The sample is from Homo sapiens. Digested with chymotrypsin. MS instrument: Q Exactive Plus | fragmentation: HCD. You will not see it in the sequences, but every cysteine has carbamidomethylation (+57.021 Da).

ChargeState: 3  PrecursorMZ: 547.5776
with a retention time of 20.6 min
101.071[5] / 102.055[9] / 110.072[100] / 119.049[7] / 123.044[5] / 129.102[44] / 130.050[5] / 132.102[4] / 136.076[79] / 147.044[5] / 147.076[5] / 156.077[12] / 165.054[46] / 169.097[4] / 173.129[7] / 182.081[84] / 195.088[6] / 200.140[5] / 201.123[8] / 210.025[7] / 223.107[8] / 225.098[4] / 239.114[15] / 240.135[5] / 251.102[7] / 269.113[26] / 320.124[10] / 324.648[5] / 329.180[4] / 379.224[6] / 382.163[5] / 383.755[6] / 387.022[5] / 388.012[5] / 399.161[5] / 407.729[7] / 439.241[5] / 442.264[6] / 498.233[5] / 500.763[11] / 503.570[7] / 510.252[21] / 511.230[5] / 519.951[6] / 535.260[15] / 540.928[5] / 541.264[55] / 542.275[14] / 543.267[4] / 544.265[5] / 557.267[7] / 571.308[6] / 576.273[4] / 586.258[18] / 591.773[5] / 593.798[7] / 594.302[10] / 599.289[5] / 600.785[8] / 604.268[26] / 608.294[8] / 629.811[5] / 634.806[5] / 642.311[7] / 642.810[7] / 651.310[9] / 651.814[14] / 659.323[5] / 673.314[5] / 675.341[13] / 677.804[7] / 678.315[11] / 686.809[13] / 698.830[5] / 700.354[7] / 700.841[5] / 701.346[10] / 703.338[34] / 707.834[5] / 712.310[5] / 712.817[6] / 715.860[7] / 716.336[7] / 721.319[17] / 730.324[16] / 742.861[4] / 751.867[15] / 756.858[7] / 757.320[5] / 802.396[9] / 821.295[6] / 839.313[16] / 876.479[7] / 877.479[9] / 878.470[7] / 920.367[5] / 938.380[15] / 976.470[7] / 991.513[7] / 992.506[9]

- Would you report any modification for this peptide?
  The answer is no.

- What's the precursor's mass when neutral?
  The neutral mass is 1639.711 Da, from (m/z − 1.00728) × 3.

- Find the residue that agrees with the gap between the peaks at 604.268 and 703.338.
  Observed 99.070, residue mass 99.068, matched to valine (V).

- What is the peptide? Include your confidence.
  1. GRDSSTVVSSHSDGSY - very strong

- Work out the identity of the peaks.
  [(110.072, "imm H"), (136.076, "imm Y"), (156.077, "b3-H2O++"), (173.129, "int. TV-CO"), (182.081, "y1+"), (201.123, "int. TV"), (225.098, "int. SH"), (251.102, "y2-H2O+"), (269.113, "y2+"), (399.161, "b4-NH3+"), (557.267, "b11++"), (576.273, "a6+"), (586.258, "b6-H2O+"), (591.773, "b12-H2O++"), (600.785, "b12++"), (604.268, "b6+"), (675.341, "a7+"), (677.804, "b14-H2O++"), (686.809, "b14++"), (703.338, "b7+"), (721.319, "b15-H2O++"), (730.324, "b15++"), (839.313, "y8+"), (920.367, "y9-H2O+"), (938.380, "y9+"), (976.470, "b10+")]

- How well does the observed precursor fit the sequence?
  Theoretical m/z 547.5764; mass error +2.2 ppm.